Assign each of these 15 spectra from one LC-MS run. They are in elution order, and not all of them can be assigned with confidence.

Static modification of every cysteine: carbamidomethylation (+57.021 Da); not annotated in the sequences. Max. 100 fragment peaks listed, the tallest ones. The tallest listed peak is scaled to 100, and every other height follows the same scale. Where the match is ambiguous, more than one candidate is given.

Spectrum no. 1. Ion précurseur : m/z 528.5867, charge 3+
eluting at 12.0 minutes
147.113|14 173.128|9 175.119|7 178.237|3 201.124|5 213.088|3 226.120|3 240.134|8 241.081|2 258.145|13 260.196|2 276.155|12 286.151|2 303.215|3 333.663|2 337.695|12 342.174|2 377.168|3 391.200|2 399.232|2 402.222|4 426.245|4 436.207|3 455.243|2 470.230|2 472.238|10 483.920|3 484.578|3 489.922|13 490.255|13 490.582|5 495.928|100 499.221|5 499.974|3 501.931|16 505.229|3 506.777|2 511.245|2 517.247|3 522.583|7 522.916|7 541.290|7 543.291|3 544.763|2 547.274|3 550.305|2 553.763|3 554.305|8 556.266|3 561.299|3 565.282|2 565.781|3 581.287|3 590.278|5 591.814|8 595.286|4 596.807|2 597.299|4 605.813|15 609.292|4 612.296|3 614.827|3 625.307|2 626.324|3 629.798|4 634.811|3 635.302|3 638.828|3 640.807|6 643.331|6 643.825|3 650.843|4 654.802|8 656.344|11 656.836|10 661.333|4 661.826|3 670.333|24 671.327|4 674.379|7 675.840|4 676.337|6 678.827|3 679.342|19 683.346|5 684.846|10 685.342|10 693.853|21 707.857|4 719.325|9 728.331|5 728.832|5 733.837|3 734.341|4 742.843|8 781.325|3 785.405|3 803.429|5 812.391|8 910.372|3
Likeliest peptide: VTRS(ph)QEELREEK [99%]
Mods: phosphorylation on S4 | Calculated mass: 1582.7352 Da | Precursor error: +1.9 ppm | Matched intensity: 53% | Protein match: Afadin (Afdn, Q9QZQ1)
Explained peaks: 495.928 parent-98(3+); 670.333 b11-98(2+); 693.853 y11-98(2+); 605.813 b10-98(2+); 147.113 y1; 258.145 y2-18; 337.695 y5(2+); 276.155 y2; 173.128 a2; 719.325 b11(2+); 812.391 b7-98; 742.843 y11(2+); 554.305 b5-98; 654.802 b10(2+); 674.379 y5; 522.916 parent-17(3+); 541.290 b9-98(2+); 522.583 parent-18(3+); 643.331 y10-98(2+); 683.346 b6-98; 201.124 b2; 803.429 y6; 590.278 b9(2+); 734.341 y11-18(2+)+i; 402.222 y6(2+); 426.245 b4-98; 561.299 y4; 910.372 b7; 543.291 y4-18; 781.325 b6; 733.837 y11-18(2+); 565.781 y9-98(2+)+i; 565.282 y9-98(2+); 342.174 b6-98(2+); 286.151 internal RE

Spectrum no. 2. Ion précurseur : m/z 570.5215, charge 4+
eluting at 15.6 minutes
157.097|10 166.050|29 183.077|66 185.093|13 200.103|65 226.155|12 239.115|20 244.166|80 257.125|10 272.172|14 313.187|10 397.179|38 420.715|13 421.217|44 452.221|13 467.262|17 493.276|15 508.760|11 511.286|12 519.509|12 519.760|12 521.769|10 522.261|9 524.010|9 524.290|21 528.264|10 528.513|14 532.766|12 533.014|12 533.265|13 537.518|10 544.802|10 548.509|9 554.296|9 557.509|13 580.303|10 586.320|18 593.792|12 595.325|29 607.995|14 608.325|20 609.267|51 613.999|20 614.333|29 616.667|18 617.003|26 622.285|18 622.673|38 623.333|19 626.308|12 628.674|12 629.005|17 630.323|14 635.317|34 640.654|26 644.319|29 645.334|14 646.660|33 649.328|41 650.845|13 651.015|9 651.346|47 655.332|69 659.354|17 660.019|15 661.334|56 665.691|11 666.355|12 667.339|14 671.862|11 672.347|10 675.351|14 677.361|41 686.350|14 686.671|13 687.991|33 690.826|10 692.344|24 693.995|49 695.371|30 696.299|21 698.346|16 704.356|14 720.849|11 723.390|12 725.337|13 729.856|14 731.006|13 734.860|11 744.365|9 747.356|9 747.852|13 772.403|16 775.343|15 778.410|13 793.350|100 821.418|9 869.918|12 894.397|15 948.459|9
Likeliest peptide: AQGQIRS(ph)PTKTHTPSPTS(ph)PK [70%] or AQGQIRSPT(ph)KTHTPSPTS(ph)PK [10%] or AQGQIRSPTKT(ph)HTPSPTS(ph)PK [5%]
Same sequence; the site is what is uncertain.
Protein match: Adenylyl cyclase-associated protein 2 (Cap2, Q9CYT6)
Explained peaks (best match): 793.350 y7; 244.166 y2; 183.077 b2-17; 200.103 b2; 609.267 y5; 693.995 y18(3+); 397.179 y7(2+); 695.371 y7-98; 696.299 y6; 239.115 b3-18; 622.285 y11-17(2+); 775.343 y7-18; 894.397 y8; 729.856 y13(2+); 723.390 b7-98; 511.286 y5-98; 226.155 y2-18; 666.355 internal PTKTHT; 734.860 b13-18(2+); 720.849 y13-18(2+); 313.187 y3-98; 157.097 y3-98(2+); 257.125 b3

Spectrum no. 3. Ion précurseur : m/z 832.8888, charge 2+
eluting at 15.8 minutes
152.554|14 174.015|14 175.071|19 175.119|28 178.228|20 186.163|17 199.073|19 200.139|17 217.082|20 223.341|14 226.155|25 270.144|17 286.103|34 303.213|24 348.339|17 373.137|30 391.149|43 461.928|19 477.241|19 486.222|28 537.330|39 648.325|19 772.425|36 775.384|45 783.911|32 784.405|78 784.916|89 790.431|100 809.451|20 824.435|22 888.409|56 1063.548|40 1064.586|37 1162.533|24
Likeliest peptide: SSESLSSVPSS(ph)PHRK [80%] or SSESLSSVPS(ph)SPHRK [10%]
Same sequence; the site is what is uncertain.
Protein match: Protein DOP1B (Dop1b, Q3UHQ6)
Explained peaks (best match): 790.431 y7-98; 888.409 y7; 391.149 b4; 1063.548 y10-98; 537.330 y4; 286.103 b3-18; 783.911 parent-98(2+); 373.137 b4-18; 486.222 b5-18; 303.213 y2; 217.082 internal SE; 199.073 internal SE-18; 175.071 b2

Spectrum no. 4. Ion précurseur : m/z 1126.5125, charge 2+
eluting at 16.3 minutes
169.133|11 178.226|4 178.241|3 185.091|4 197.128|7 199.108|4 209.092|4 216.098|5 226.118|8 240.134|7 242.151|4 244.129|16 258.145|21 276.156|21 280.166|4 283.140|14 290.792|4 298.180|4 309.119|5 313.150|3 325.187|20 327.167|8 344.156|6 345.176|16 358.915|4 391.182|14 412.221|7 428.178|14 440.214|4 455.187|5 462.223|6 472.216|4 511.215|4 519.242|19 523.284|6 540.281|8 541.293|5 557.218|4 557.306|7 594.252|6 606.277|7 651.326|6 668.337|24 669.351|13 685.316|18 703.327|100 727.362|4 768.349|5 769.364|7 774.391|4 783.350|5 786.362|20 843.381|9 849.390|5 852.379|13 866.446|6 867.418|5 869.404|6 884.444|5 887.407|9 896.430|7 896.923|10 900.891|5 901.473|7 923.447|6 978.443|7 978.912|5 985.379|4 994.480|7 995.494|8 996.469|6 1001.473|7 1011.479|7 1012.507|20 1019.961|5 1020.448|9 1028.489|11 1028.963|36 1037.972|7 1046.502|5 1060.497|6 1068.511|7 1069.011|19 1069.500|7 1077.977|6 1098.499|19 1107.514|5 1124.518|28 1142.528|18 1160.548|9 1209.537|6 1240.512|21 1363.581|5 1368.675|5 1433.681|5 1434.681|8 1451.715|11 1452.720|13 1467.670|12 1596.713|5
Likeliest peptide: DKTPVQSQQPSATT(ph)PSGADEK [98%]
Mods: phosphorylation on T14 | Calculated mass: 2251.0006 Da | Precursor error: +4.4 ppm | Matched intensity: 55% | Protein match: 26S proteasome non-ATPase regulatory subunit 2 (Psmd2, Q8VDM4)
Explained peaks: 703.327 y7; 668.337 internal PVQSQQ; 258.145 y2-18; 1240.512 y12; 276.156 y2; 786.362 y8-98; 1012.507 b9; 325.187 internal PVQ; 519.242 y5; 685.316 y7-18; 1142.528 y12-98; 345.176 b3; 244.129 b2; 391.182 y3; 428.178 internal PSGAD; 669.351 b6; 1452.720 b14-98+i; 1451.715 b14-98; 169.133 internal PV-28; 887.407 y9-98; 540.281 internal PVQSQ; 226.118 b2-18; 995.494 b9-17; 327.167 b3-18; 606.277 y6; 197.128 internal PV; 412.221 internal PVQS; 462.223 y4; 523.284 b5-18; 344.156 internal QSQ; 866.446 b8-18; 884.444 b8; 1368.675 b13; 541.293 b5; 216.098 internal QS; 867.418 b8-17; 985.379 y9; 472.216 internal QSQQ; 557.218 internal PSGADE; 185.091 internal PS; 199.108 internal TP; 313.150 internal QPS

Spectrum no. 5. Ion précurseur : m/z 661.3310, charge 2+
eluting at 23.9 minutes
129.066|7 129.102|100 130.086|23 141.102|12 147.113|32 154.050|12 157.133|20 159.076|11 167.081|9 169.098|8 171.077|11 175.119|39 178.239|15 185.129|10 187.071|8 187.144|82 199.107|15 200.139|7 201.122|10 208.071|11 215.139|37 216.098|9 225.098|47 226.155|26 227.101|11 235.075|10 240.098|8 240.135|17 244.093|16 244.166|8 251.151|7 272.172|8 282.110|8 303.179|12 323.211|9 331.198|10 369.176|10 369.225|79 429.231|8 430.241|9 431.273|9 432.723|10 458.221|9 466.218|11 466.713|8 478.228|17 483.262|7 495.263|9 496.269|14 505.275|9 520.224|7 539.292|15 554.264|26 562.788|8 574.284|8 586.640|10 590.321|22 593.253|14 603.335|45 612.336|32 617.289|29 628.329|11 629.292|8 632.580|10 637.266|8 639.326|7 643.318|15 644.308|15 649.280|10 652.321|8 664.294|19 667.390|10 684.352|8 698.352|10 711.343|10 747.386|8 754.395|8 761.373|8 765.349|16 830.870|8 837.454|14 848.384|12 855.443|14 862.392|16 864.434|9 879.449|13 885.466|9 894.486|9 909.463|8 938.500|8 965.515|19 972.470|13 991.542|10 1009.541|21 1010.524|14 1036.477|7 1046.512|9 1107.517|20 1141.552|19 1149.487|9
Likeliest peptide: TLAGDVKTS(ph)PPR [85%] or TLAGDVKT(ph)SPPR [15%]
Same sequence; the site is what is uncertain.
Mods: phosphorylation on S9 | Calculated mass: 1320.6439 Da | Precursor error: +2.7 ppm | Matched intensity: 29% | Protein match: AKT-interacting protein (Aktip, Q64362)
Explained peaks (best match): 187.144 a2; 369.225 y3; 175.119 y1; 215.139 b2; 612.336 parent-98(2+); 554.264 y10(2+); 1009.541 y10-98; 1107.517 y10; 244.093 internal AGD; 855.443 b9-98; 432.723 y7(2+); 864.434 y7; 458.221 b5; 505.275 y10-98(2+); 652.321 parent-18(2+); 938.500 y9-98; 272.172 y2; 637.266 y5; 1036.477 y9

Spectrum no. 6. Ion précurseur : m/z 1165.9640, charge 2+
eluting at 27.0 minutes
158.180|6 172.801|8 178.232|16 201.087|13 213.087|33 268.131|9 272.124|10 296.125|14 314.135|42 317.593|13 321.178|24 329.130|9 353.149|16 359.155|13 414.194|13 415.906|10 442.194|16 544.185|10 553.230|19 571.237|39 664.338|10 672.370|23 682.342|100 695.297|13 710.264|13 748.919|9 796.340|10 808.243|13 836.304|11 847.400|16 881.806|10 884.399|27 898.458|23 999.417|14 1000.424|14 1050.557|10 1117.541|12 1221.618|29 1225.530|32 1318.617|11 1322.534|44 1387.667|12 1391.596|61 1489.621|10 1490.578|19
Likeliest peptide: EAAPDTGAEPS(ph)PEDSDPTYSSK [90%]
Mods: phosphorylation on S11 | Calculated mass: 2329.9111 Da | Precursor error: +1.0 ppm | Matched intensity: 48% | Protein match: Cell cycle and apoptosis regulator protein 2 (Ccar2, Q8VDP4)
Explained peaks: 682.342 y6; 1391.596 y13-98; 314.135 internal PDT; 571.237 internal PDTGAE; 1225.530 y11; 884.399 y8; 321.178 y3; 442.194 internal PDTGA; 296.125 internal PDT-18; 201.087 b2; 359.155 internal TGAE; 695.297 b8-18; 272.124 b3; 544.185 internal PEDSD; 796.340 y15-98(2+)

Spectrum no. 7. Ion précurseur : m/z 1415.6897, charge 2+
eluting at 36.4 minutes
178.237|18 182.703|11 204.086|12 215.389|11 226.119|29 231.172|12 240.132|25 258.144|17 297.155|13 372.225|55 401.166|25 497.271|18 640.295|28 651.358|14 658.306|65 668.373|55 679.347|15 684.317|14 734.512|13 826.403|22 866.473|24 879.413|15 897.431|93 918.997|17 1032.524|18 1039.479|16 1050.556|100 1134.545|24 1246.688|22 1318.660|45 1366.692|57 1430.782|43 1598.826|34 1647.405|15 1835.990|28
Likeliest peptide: AAEEKEPAAPAS(ph)PAPSPVPSPTPAQPQK [90%]
Mods: phosphorylation on S12 | Calculated mass: 2829.3586 Da | Precursor error: +2.2 ppm | Matched intensity: 72% | Protein match: MAP7 domain-containing protein 1 (Map7d1, A2AJI0)
Explained peaks: 1050.556 y10; 897.431 b9; 658.306 b6; 1366.692 parent-98(2+); 372.225 y3; 668.373 y6; 1430.782 y14; 226.119 internal QP; 1835.990 y19-98; 640.295 b6-18; 401.166 b4; 240.132 internal PAA; 866.473 y8; 1134.545 b12-98; 1246.688 y12; 826.403 b8; 258.144 y2-17; 879.413 b9-18; 297.155 internal PAQ

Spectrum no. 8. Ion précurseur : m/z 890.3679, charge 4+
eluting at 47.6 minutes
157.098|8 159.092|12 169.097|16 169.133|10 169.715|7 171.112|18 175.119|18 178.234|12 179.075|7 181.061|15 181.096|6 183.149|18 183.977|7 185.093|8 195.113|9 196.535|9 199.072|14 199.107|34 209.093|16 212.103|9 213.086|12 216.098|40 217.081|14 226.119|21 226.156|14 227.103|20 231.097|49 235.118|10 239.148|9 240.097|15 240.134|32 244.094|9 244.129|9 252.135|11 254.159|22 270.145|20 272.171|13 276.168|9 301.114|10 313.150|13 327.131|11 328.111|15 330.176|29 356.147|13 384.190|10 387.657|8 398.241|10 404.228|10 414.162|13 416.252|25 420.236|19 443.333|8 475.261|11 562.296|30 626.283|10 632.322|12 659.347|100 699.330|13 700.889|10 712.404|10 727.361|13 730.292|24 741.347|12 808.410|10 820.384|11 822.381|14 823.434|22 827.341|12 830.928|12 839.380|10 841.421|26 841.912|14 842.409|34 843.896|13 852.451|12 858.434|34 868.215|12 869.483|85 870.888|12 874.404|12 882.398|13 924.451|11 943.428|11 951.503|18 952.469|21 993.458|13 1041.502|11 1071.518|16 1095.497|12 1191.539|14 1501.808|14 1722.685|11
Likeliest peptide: SQSELDDQHDYDS(ph)VASDEDTDQEPLPSAGATR [30%] or SQSELDDQHDYDSVAS(ph)DEDTDQEPLPSAGATR [20%] or SQS(ph)ELDDQHDYDSVASDEDTDQEPLPSAGATR [20%] or SQSELDDQHDY(ph)DSVASDEDTDQEPLPSAGATR [15%]
Same sequence; the site is what is uncertain.
Explained peaks (best match): 659.347 y7; 869.483 y9; 216.098 b2; 562.296 y6; 330.176 y7(2+); 175.119 y1; 199.072 b2-17; 414.162 b4-18; 313.150 internal PSAG; 852.451 y9-17; 475.261 y5; 404.228 y4; 384.190 internal PSAGA; 276.168 y2

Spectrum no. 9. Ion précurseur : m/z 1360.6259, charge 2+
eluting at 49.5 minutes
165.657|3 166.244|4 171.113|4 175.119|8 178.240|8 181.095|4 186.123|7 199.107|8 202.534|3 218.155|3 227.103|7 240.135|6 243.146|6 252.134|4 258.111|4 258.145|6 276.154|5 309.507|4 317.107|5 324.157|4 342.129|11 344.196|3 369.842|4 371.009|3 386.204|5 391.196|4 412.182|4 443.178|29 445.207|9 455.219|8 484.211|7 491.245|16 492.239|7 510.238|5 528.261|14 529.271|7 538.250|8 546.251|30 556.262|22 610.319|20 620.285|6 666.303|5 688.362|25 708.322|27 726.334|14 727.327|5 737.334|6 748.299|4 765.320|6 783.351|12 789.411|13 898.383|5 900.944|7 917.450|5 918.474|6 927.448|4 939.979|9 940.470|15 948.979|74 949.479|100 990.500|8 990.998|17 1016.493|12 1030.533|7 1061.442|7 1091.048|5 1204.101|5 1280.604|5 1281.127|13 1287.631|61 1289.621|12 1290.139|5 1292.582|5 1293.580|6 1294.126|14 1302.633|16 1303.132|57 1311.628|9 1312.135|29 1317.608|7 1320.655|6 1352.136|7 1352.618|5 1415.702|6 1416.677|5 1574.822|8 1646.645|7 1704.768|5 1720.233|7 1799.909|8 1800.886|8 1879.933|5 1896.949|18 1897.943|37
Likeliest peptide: TPEDIST(ph)PPEGTKPCLQTPVTSER [95%]
Mods: phosphorylation on T7 | Calculated mass: 2719.2412 Da | Precursor error: -1.4 ppm | Matched intensity: 50% | Protein match: Ankyrin-2 (Ank2, Q8C8R3)
Explained peaks: 949.479 y17(2+)+i; 948.979 y17(2+); 1287.631 y11; 1897.943 y17+i; 443.178 b4; 688.362 y6; 556.262 b5; 610.319 internal PPEGTK; 1896.949 y17; 990.998 y18-98(2+)+i; 940.470 y17-17(2+); 726.334 b7-98; 789.411 y7; 1016.493 b19-98(2+); 342.129 internal PED; 939.979 y17-18(2+); 199.107 b2; 538.250 b5-18; 175.119 y1; 990.500 y18-98(2+); 1799.909 y16; 492.239 y4; 1879.933 y17-17; 324.157 internal PPE; 391.196 y3; 181.095 b2-18; 171.113 a2

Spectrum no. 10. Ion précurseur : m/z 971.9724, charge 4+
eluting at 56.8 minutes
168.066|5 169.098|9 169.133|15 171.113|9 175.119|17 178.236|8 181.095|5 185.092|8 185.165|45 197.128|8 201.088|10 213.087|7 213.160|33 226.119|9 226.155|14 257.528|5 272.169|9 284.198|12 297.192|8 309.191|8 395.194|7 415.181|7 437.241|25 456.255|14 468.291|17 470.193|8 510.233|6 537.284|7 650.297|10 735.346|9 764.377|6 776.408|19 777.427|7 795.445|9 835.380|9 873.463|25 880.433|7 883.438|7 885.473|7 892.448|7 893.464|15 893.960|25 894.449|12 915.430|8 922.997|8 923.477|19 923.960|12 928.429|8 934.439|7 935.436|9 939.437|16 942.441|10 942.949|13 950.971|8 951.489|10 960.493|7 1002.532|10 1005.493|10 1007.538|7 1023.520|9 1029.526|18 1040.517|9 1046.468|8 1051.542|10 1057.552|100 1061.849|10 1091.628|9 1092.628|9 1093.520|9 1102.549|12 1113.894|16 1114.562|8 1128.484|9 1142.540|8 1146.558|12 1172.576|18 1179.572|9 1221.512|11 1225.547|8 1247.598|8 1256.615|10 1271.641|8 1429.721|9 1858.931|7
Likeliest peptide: LVAEDSFAGPVLQEKPSASS(ph)PQHSAVDPSPPAAGHAPR [45%] or LVAEDS(ph)FAGPVLQEKPSASSPQHSAVDPSPPAAGHAPR [15%] or LVAEDSFAGPVLQEKPS(ph)ASSPQHSAVDPSPPAAGHAPR [15%] or LVAEDSFAGPVLQEKPSAS(ph)SPQHSAVDPSPPAAGHAPR [15%]
Same sequence; the site is what is uncertain.
Protein match: Centrosomal protein of 104 kDa (Cep104, Q80V31)
Explained peaks (best match): 1057.552 y11; 185.165 a2; 213.160 b2; 437.241 y9(2+); 873.463 y9; 776.408 y8; 1172.576 y12; 175.119 y1; 284.198 b3; 226.119 internal AGP; 1040.517 y11-17; 735.346 y22(3+); 272.169 y2; 1179.572 b23-98(2+); 1429.721 y15; 1271.641 y13; 415.181 internal VAED; 960.493 y10; 537.284 y5

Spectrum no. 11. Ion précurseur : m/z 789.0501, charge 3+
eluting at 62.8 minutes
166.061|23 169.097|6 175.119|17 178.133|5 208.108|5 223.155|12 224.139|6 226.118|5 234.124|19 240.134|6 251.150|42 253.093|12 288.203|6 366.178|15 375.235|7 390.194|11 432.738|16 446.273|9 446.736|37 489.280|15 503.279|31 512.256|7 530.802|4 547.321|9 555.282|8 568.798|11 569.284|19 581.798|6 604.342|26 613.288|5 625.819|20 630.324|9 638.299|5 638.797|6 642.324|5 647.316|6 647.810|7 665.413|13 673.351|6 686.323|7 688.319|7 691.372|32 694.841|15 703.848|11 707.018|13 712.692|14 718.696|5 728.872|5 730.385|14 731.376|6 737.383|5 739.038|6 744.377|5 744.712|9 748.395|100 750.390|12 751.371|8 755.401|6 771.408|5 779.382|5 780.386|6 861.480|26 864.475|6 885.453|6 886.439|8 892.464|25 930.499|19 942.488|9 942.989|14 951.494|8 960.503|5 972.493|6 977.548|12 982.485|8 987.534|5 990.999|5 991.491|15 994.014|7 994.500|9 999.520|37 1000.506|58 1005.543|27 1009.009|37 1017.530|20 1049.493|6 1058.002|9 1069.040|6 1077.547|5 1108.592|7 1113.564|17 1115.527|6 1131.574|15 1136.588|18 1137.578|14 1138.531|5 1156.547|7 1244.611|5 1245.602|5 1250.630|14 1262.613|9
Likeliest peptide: IHDLREQLMNSS(ph)LGSGTASLR [90%] or IHDLREQLMNS(ph)SLGSGTASLR [5%]
Same sequence; the site is what is uncertain.
Mods: phosphorylation on S12 | Calculated mass: 2364.1257 Da | Precursor error: +1.2 ppm | Matched intensity: 53% | Protein match: Disks large homolog 4 (Dlg4, Q62108)
Explained peaks (best match): 748.395 y8; 251.150 b2; 1009.009 y19-98(2+); 446.736 b7(2+); 691.372 y7; 503.279 b8(2+); 1005.543 b8; 861.480 y9; 604.342 y6; 892.464 b7; 1017.530 y11-98; 625.819 b10(2+); 930.499 y10-98; 1136.588 b9; 175.119 y1; 1131.574 y12-98; 366.178 b3; 1250.630 b10; 730.385 y8-18; 223.155 a2; 253.093 internal HD; 977.548 a8; 568.798 b9(2+); 703.848 b12-98(2+); 1058.002 y19(2+); 547.321 y5; 446.273 y4; 1262.613 y13-98; 951.494 y18-98(2+); 1108.592 a9; 375.235 y3; 864.475 a7; 1049.493 y19-17(2+); 240.134 b4(2+); 288.203 y2; 1077.547 y20-98(2+); 987.534 b8-18

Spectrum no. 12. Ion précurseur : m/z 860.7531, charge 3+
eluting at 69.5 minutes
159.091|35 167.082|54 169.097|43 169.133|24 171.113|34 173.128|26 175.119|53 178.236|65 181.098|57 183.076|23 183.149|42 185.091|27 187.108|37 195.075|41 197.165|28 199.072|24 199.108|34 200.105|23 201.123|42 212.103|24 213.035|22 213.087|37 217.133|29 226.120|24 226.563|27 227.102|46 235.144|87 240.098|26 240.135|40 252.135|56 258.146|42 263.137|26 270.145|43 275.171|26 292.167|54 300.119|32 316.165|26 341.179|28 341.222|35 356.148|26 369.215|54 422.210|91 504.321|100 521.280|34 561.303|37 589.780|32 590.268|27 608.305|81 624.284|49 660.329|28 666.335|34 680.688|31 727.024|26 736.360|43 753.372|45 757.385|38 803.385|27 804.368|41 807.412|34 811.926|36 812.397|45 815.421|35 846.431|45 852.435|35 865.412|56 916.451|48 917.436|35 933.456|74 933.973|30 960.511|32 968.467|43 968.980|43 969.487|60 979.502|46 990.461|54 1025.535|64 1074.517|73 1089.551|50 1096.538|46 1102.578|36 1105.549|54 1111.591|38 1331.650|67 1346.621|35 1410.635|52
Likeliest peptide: VYKLPTAVSLYS(ph)PTDEQSVM(ox)QK [40%] or VYKLPTAVS(ph)LYSPTDEQSVM(ox)QK [25%] or VYKLPT(ph)AVSLYSPTDEQSVM(ox)QK [20%] or VYKLPTAVSLY(ph)SPTDEQSVM(ox)QK [5%]
Same sequence; the site is what is uncertain.
Protein match: Protein piccolo (Pclo, Q9QYX7)
Explained peaks (best match): 504.321 b4; 422.210 y3; 235.144 a2; 608.305 y5; 865.412 y7; 252.135 internal PTA-18; 369.215 internal PTAV; 1410.635 y12-98; 624.284 y11-98(2+); 736.360 y6; 270.145 internal PTA; 258.146 y2-17; 521.280 y4; 589.780 y10(2+); 275.171 y2; 263.137 b2

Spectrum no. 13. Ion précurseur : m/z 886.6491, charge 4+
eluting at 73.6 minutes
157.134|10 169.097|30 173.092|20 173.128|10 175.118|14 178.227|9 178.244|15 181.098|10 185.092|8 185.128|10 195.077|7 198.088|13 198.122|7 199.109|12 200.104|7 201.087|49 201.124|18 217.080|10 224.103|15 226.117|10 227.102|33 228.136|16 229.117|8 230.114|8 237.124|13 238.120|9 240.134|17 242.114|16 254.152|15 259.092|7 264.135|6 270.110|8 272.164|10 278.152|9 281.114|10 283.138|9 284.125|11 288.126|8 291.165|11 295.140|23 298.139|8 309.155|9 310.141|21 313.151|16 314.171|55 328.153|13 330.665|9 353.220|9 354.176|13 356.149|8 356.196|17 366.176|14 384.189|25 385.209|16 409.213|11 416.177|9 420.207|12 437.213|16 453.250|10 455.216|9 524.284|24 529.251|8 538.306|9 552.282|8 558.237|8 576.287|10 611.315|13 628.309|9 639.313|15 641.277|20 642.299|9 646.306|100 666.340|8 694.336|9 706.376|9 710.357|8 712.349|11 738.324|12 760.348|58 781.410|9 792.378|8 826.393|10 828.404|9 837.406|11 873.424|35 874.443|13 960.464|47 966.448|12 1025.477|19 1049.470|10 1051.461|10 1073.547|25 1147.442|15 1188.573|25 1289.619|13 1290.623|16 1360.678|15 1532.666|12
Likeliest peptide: AELAPETTET(ph)PVET(ph)PETVQATDLSLNPEEGSK [65%] or AELAPETTET(ph)PVETPET(ph)VQATDLSLNPEEGSK [15%] or AELAPETTETPVET(ph)PET(ph)VQATDLSLNPEEGSK [10%] or AELAPETT(ph)ETPVET(ph)PETVQATDLSLNPEEGSK [5%]
Same sequence; the site is what is uncertain.
Protein match: Proline-rich transmembrane protein 2 (Prrt2, E9PUL5)
Explained peaks (best match): 646.306 y6; 760.348 y7; 314.171 b3; 201.087 b2; 960.464 y9; 873.424 y8; 1073.547 y10; 1188.573 y11; 310.141 internal PET-18; 173.092 a2; 1025.477 b10-98; 1290.623 y12+i; 437.213 y8(2+); 385.209 b4; 1360.678 y13; 1289.619 y12; 328.153 internal PET; 420.207 y4; 291.165 y3; 712.349 b7; 694.336 b7-18; 416.177 internal QATD; 298.139 internal APE; 558.237 internal PETTE

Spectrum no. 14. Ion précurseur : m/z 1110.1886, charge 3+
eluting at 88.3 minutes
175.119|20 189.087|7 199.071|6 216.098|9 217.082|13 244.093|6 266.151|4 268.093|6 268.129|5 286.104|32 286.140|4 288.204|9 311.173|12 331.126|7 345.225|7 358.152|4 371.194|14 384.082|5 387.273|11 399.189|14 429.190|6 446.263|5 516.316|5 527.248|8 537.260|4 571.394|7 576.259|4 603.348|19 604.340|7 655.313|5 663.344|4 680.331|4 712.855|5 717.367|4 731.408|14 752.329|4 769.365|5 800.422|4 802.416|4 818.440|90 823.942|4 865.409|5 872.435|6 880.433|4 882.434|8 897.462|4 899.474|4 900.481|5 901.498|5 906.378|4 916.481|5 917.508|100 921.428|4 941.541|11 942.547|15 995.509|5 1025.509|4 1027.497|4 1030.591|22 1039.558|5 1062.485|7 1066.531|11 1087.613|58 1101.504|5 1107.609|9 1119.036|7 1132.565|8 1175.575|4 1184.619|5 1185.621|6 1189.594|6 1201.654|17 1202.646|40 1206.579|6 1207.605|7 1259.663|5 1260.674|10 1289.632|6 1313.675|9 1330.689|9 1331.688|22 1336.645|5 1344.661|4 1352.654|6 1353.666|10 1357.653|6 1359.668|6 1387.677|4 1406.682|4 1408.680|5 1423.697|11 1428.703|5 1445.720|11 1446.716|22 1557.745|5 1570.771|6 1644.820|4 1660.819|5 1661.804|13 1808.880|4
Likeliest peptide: SES(ph)LQQNLLHGYAFSQDENGIVSQSEVIR [95%]
Mods: phosphorylation on S3 | Calculated mass: 3327.5409 Da | Precursor error: +0.9 ppm | Matched intensity: 57% | Protein match: Phospholipid-transporting ATPase IA (Atp8a1, P70704)
Explained peaks: 917.508 y8; 818.440 y7; 1087.613 y10; 286.104 b3-98; 1030.591 y9; 175.119 y1; 603.348 y5; 1201.654 y11; 731.408 y6; 399.189 b4-98; 217.082 b2; 1445.720 y13; 387.273 y3; 1423.697 b13-98; 1313.675 y12-17; 288.204 y2; 1330.689 y12; 216.098 internal SQ; 527.248 b5-98; 882.434 b8-98; 331.126 internal SQD; 189.087 a2; 1570.771 b14-98; 199.071 b2-18; 1185.621 y11-17+i; 244.093 internal QD; 1189.594 b11-98; 429.190 internal HGYA; 995.509 b9-98; 900.481 y8-17; 655.313 b6-98; 1428.703 y13-17; 516.316 y4; 384.082 b3; 1184.619 y11-17; 1660.819 y15; 800.422 y7-18; 358.152 internal HGY

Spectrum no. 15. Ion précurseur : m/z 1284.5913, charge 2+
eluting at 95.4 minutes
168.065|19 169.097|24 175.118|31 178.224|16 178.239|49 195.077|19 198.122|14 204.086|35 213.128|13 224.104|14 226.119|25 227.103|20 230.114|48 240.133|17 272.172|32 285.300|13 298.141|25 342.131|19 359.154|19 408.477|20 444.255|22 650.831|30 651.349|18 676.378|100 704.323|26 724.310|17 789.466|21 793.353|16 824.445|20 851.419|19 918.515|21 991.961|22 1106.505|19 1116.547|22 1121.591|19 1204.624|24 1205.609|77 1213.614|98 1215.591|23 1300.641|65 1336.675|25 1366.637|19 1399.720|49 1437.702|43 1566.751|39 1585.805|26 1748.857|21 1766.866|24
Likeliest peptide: LSYAS(ph)AESLETMSEAELPLGFSR [50%] or LS(ph)YASAESLETMSEAELPLGFSR [30%] or LSY(ph)ASAESLETMSEAELPLGFSR [10%]
Same sequence; the site is what is uncertain.
Protein match: SRC kinase signaling inhibitor 1 (Srcin1, Q9QWI6)
Explained peaks (best match): 676.378 y6; 1205.609 y11; 1437.702 y13; 1566.751 y14; 175.118 y1; 704.323 b7-98; 1336.675 y12; 1766.866 y16; 789.466 y7; 1748.857 y16-18; 918.515 y8

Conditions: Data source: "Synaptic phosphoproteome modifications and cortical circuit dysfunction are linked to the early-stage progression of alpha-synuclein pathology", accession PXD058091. The sample was obtained from Mus musculus. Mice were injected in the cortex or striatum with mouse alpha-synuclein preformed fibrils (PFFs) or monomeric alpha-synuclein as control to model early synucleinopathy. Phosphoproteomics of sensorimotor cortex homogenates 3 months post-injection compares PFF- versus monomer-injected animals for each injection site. Recorded for this sample: strain: C57; material: sensorimotor cortex homogenate; treatment: monomeric alpha-synuclein (control); time: 3 months post-injection; extract: phosphopeptide enrichment (PolyMAC). Peptides were generated by digestion with trypsin. MS2 spectra: HCD, acquired on Orbitrap Fusion Lumos.